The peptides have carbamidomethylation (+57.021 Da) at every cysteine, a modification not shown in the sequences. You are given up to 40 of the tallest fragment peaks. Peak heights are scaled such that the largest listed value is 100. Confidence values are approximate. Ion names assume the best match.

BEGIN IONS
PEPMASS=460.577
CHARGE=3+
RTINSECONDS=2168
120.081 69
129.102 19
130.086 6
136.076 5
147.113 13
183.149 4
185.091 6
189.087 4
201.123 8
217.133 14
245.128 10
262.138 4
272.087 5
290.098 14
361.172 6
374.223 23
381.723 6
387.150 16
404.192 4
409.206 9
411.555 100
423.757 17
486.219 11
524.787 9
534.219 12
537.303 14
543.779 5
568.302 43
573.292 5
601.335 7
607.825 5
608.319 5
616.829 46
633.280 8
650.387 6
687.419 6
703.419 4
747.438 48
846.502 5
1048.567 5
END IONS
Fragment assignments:
m/z 147.11: y1 +K
m/z 262.14: y2 +D
m/z 409.21: y3 +F
m/z 537.30: y4 +K
m/z 650.39: y5 +I
m/z 747.44: y6 +P
m/z 374.22: y6^2
m/z 846.50: y7 +V
m/z 423.76: y7^2
m/z 1048.57: y9 +SD
m/z 524.79: y9^2
m/z 568.30: y10^2 +S
m/z 616.83: y11^2 +P
m/z 411.56: y11^3
m/z 245.13: b2 +FP
m/z 534.22: b5 +SSD
m/z 129.10: y1-H2O
m/z 130.09: y1-NH3
m/z 607.83: y11-H2O^2
m/z 608.32: y11-NH3^2
m/z 217.13: a2
m/z 185.09: int PS
m/z 272.09: int SSD-H2O
m/z 290.10: int SSD
m/z 387.15: int PSSD
m/z 486.22: int PSSDV
m/z 601.34: int PIKFD
m/z 120.08: imm(F)
Putative peptide: FPSSDVPIKFDK (secure)
Calculated mass: 1378.7133 Da
Bond coverage: 10 of 11

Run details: The sample: run type: standard. The fragments were produced by HCD. These are synthetic peptides, not a digest.